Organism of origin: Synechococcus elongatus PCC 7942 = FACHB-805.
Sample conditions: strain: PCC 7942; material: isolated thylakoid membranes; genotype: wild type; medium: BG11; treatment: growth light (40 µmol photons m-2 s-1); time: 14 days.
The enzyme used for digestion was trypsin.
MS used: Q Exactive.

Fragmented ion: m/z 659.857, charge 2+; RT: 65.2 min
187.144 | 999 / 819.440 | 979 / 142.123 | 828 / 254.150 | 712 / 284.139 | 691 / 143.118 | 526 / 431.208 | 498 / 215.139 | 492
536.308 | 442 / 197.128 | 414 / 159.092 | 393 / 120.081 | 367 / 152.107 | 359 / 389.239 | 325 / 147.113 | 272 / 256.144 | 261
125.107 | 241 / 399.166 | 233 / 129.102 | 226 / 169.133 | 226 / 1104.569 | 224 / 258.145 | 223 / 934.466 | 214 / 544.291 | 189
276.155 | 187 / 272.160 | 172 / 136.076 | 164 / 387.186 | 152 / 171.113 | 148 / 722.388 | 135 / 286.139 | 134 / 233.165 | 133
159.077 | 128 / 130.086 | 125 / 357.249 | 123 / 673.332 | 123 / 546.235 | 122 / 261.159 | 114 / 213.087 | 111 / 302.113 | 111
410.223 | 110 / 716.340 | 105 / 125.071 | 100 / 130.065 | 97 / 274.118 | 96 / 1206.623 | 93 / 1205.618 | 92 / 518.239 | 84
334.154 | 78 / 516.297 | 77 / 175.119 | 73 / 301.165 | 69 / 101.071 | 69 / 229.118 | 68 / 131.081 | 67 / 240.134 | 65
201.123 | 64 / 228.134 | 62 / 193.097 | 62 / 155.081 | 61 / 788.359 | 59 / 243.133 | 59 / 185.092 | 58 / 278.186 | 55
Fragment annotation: y1 = 147.113; y2 = 276.155; y3 = 389.239; y4 = 536.308; y5 = 722.388; y6 = 819.440; y6(2+) = 410.223; y7 = 934.466; y9 = 1104.569; y10 = 1205.618; b2 = 215.139; b3 = 272.160; y1-H2O = 129.102; y1-NH3 = 130.086; y2-H2O = 258.145; b2-H2O = 197.128; b3-H2O = 254.150; a2 = 187.144; TG-CO internal = 131.081; GI-CO internal = 143.118; TG internal = 159.077; GI internal = 171.113; DP-CO internal = 185.092; ID-CO internal = 201.123; DP internal = 213.087; ID internal = 229.118; FL-CO internal = 233.165; LE internal = 243.133; PW-CO internal = 256.144; FL internal = 261.159; PW internal = 284.139; GID internal = 286.139; WF internal = 334.154; TGID internal = 387.186; DPW internal = 399.166; PWF internal = 431.208; PWFL internal = 544.291; DPWF internal = 546.235; PWFLE internal = 673.332; immonium F = 120.081; immonium W = 159.092; y10 isotope = 1206.623
Proposed peptide: LTGIDPWFLEK
How sure: very high
Modified residues: none
Formula: C64H95N13O17
Bonds covered: 10 of 10
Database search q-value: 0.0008
Protein: Carbamoyl phosphate synthase large chain (carB, Q31QC6)
Residues: 454-464
Taxon: Synechococcus elongatus